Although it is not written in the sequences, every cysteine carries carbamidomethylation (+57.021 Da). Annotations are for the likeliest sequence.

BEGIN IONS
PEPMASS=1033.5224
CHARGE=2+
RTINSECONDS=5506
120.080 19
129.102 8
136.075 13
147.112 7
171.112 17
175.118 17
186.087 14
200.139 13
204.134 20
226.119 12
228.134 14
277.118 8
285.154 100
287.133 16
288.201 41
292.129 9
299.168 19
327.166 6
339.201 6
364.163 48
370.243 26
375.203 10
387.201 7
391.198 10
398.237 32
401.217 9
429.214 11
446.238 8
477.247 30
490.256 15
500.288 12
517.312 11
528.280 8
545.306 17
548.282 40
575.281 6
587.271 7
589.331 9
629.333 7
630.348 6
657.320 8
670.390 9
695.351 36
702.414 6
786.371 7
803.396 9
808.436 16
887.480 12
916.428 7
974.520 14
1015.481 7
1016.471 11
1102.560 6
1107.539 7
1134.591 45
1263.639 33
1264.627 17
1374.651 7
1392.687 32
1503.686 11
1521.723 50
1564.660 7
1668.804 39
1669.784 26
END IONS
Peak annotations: {"y1 +K": 147.11, "y2 +G": 204.13, "y3 +C": 364.16, "y4 +L": 477.25, "y5 +A": 548.28, "y6 +F": 695.35, "y7 +L": 808.44, "y10 +TPQ": 1134.59, "y11 +E": 1263.64, "y12 +E": 1392.69, "y13 +E": 1521.72, "y14 +F": 1668.80, "b2 +VA": 171.11, "b3 +N": 285.15, "b4 +L": 398.24, "b5 +F": 545.31, "b7 +EE": 803.40, "y1-H2O": 129.10, "b5-NH3": 528.28, "b6-NH3": 657.32, "b7-NH3": 786.37, "b9-H2O": 1015.48, "a4": 370.24, "a5": 517.31, "int. AN": 186.09, "int. NL-CO": 200.14, "int. PQ": 226.12, "int. NL": 228.13, "int. FE": 277.12, "int. ANL": 299.17, "int. TPQ": 327.17, "int. PQL": 339.20, "int. NLF": 375.20, "int. ANLF": 446.24, "int. PQLFAL": 670.39, "F immonium": 120.08}
Putative IDs:
1) VANLFEEETPQLFALCGK (confidence 90%)
Formula: C93H144N22O29S
Calculated mass: 2065.0190 Da
Intensity explained: 71%
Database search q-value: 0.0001
Species: Marchantia polymorpha
Measured neutral mass: 2065.030 Da

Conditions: This one is from Marchantia polymorpha. The study compares Marchantia polymorpha knock-down mutants of the FERONIA homolog (Mpfer-1) and the MARIS homolog (Mpmri-1) with wild-type Tak-1 and Tak-2 by transcriptomics and proteomics. It asks how these cell wall integrity components regulate defense and abscisic acid responses. Conditions of this sample: run type: fraction series; material: thallus with rhizoids; pooled conditions: Tak-1, Tak-2, Mpfer-1, Mpmri-1; extract: strong cation exchange fractionation; fraction: SCX fraction 7. Cleaved with trypsin. For these measurements the instrument was Q Exactive Plus and fragmentation was done by HCD.